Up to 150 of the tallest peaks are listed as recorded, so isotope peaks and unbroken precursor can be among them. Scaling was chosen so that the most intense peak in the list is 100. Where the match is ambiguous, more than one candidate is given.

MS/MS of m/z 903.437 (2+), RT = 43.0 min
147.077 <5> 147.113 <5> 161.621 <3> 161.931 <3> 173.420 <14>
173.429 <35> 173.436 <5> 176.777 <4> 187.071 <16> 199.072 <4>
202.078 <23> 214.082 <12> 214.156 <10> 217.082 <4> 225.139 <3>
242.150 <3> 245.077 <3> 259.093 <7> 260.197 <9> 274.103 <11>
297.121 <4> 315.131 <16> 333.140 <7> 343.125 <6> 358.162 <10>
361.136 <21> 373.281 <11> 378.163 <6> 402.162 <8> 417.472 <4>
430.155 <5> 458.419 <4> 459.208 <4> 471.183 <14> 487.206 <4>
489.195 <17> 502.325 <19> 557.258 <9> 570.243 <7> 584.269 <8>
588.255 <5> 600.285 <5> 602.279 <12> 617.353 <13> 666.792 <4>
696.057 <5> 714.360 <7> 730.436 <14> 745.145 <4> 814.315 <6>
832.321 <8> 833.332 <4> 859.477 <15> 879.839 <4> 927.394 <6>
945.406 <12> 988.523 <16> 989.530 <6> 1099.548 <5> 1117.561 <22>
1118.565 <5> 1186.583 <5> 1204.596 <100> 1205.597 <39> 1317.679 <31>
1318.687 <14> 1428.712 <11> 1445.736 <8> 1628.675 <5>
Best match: SSGEQISEEEIDELLK
Posterior probability: 99%
Mods: none; Formula: C75H124N18O33; Monoisotopic mass: 1804.8578 Da; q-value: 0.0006; Taxon: Salmo salar; Neutral mass: 1804.859 Da; Residues whose order the peaks leave open: S1-E4
Fragment assignments:
- 147.113: y1+ +K
- 260.197: y2+ +L
- 373.281: y3+ +L
- 502.325: y4+ +E
- 617.353: y5+ +D
- 730.436: y6+ +I
- 859.477: y7+ +E
- 988.523: y8+ +E
- 1117.561: y9+ +E
- 1204.596: y10+ +S
- 1317.679: y11+ +I
- 1445.736: y12+ +Q
- 361.136: b4+
- 489.195: b5+ +Q
- 602.279: b6+ +I
- 1099.548: y9-H2O+
- 1186.583: y10-H2O+
- 1428.712: y12-NH3+
- 714.360: y12-H2O++
- 214.082: b3-H2O+
- 343.125: b4-H2O+
- 471.183: b5-H2O+
- 584.269: b6-H2O+
- 147.077: a2+
- 333.140: a4+
- 187.071: int(GE)
- 199.072: int(SE-H2O)
- 214.156: int(QI-CO)
- 217.082: int(SE)
- 242.150: int(QI)
- 245.077: int(DE)
- 259.093: int(EE)
- 274.103: int(SGE)
- 297.121: int(GEQ-H2O)
- 315.131: int(GEQ)
- 358.162: int(EID)
- 402.162: int(SGEQ)
- 459.208: int(ISEE)
- 487.206: int(EEID)
- 989.530: y8+ iso1
- 1118.565: y9+ iso1
- 1205.597: y10+ iso1
- 1318.687: y11+ iso1

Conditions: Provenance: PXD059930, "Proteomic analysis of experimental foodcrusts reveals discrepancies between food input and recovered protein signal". Protease used: trypsin. Acquired on Orbitrap Fusion with HCD.